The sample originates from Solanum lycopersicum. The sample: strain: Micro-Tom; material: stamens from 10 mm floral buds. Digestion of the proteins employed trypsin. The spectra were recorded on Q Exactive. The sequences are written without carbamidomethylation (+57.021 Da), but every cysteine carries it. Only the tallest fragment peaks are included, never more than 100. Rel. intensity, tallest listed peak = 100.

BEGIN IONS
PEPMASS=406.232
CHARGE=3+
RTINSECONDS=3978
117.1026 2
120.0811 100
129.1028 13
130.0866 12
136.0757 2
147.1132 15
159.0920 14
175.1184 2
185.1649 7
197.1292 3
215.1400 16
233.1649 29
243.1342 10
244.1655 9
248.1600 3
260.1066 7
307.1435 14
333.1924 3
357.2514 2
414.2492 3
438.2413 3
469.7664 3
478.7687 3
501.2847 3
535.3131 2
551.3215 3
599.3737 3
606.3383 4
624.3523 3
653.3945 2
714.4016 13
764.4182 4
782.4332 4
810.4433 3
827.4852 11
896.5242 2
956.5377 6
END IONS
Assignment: FLELGRPAWK
Chance of being right: 99%
Calculated monoisotopic mass: 1215.6764 Da; Share of listed intensity explained: 76%; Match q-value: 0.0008
Fragment assignments: 120.08 [imm F]; 233.16 [a2]; 215.14 [int(LE-CO)]; 147.11 [y1]; 159.09 [imm W]; 714.40 [y6]; 129.10 [y1-H2O]; 130.09 [y1-NH3]; 827.49 [y7]; 243.13 [int(LE)]; 956.54 [y8]; 478.77 [y8++]; 469.77 [y8-H2O++]; 501.28 [y4]; 333.19 [y2]; 414.25 [y7++]; 535.31 [y9++]